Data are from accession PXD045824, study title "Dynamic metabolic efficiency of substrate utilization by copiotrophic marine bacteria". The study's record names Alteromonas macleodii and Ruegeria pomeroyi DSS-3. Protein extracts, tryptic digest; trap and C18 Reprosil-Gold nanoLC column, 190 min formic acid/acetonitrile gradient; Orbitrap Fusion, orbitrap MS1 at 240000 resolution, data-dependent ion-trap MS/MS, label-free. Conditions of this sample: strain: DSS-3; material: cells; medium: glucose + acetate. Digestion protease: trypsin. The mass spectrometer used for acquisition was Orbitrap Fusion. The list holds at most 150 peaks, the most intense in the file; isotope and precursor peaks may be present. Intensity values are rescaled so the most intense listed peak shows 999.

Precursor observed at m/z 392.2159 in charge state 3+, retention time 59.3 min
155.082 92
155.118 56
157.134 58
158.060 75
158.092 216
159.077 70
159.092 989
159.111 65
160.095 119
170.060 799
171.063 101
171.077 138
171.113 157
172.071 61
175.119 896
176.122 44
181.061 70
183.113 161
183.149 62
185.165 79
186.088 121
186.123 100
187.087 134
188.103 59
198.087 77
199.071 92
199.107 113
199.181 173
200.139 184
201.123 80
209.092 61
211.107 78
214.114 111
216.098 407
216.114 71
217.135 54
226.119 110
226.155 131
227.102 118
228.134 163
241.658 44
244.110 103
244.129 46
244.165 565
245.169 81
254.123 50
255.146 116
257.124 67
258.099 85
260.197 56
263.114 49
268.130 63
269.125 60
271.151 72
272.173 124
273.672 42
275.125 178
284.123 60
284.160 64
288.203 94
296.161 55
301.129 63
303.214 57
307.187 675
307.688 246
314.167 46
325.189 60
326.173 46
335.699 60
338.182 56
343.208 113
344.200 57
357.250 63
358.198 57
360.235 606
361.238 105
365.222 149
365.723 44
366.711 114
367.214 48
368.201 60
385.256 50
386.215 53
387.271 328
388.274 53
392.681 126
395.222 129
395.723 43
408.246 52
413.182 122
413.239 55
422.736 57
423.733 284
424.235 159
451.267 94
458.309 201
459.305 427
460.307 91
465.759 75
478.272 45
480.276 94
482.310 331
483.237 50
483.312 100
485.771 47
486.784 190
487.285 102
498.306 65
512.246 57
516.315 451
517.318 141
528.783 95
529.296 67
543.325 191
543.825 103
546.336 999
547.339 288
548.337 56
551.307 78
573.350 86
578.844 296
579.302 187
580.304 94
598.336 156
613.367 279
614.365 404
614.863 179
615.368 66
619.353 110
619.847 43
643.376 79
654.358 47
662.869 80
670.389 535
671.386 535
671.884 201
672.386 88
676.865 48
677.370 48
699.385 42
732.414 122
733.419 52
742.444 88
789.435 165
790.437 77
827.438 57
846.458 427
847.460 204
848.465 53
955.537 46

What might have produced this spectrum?
TNLGGWSVGKR
Estimated confidence: 99%

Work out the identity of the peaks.
175.119 y1, 303.214 y2, 360.235 y3, 459.305 y4, 546.336 y5, 273.672 y5²⁺, 732.414 y6, 366.711 y6²⁺, 789.435 y7, 395.222 y7²⁺, 846.458 y8, 423.733 y8²⁺, 480.276 y9²⁺, 216.098 b2, 158.092 y1-NH3, 343.208 y3-NH3, 358.198 y6-NH3²⁺, 528.783 y10-NH3²⁺, 198.087 b2-H2O, 199.071 b2-NH3, 188.103 a2, 386.215 precursor-H2O³⁺, 226.119 int. SVG-H2O, 228.134 int. LGG, 244.129 int. SVG, 301.129 int. GGW, 159.092 imm(W), 160.095 imm(W) isotope, 176.122 y1 isotope, 361.238 y3 isotope, 367.214 y6²⁺ isotope, 395.723 y7²⁺ isotope, 424.235 y8²⁺ isotope, 460.307 y4 isotope, 547.339 y5 isotope, 548.337 y5 2nd isotope, 733.419 y6 isotope, 790.437 y7 isotope, 847.460 y8 isotope, 848.465 y8 2nd isotope

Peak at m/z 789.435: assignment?
m/z 789.435 is labelled y7, which refers to the last 7 residues (GWSVGKR), charge 1+.

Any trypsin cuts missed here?
Total missed: 1 (after K10).